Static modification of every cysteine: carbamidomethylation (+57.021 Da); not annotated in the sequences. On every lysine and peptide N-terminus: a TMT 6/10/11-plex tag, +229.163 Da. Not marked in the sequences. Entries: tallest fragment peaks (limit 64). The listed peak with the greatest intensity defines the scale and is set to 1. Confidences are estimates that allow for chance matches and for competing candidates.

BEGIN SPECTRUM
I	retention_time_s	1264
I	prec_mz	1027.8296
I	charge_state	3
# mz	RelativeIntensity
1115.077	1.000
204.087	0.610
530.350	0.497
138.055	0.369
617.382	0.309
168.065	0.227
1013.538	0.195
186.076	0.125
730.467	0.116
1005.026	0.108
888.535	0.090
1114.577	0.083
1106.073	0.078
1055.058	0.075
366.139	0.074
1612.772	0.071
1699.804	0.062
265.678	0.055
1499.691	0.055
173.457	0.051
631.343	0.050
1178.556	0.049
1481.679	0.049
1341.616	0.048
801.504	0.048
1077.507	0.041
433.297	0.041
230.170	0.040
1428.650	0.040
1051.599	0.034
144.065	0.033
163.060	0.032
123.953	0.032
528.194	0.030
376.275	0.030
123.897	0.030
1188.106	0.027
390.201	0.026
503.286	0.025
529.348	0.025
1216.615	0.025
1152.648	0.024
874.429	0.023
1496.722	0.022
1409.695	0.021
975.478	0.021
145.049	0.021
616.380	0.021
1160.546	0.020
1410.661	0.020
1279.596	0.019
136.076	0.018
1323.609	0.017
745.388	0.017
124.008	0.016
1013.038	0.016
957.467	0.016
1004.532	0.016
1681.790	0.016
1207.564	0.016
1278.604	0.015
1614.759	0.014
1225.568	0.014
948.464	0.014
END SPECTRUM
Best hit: CLQNETYSALSPGK, glycosylated (about 1054 Da of glycan, composition uncertain), taking the precursor as the M+1 isotope peak, very likely, 90%
Neutral mass: 3080.467 Da
Fragment ions: y1 = 376.28; y2 = 433.30; y3 = 530.35; y3 2+ = 265.68; y4 = 617.38; y5 = 730.47; y6 = 801.50; y7 = 888.54; y8 = 1051.60; y9 = 1152.65; b1 = 390.20; b2 = 503.29; b3 = 631.34; b4 = 745.39; b5 = 874.43; b6 = 975.48; b8 = 1225.57; b10 = 1409.70; b11 = 1496.72; b6-H2O = 957.47; b8-H2O = 1207.56; b9-H2O = 1278.60; HexNAc fragment oxonium = 138.06; HexNAc fragment oxonium = 144.07; HexNAc-2H2O oxonium = 168.07; HexNAc-H2O oxonium = 186.08; HexNAc oxonium = 204.09; HexHexNAc oxonium = 366.14; Hex2HexNAc oxonium = 528.19; Y0 2+ = 1013.54; Y1 2+ = 1115.08; Y2 2+ = 1216.62; imm. Y = 136.08; intact tag = 230.17

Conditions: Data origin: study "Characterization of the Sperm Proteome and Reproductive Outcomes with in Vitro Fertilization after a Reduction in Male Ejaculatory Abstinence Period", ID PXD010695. Material from Homo sapiens was analysed. Recorded for this sample: material: sperm from semen; clinical group: normal. Protease used: trypsin. How were the spectra acquired? On Orbitrap Fusion, using HCD.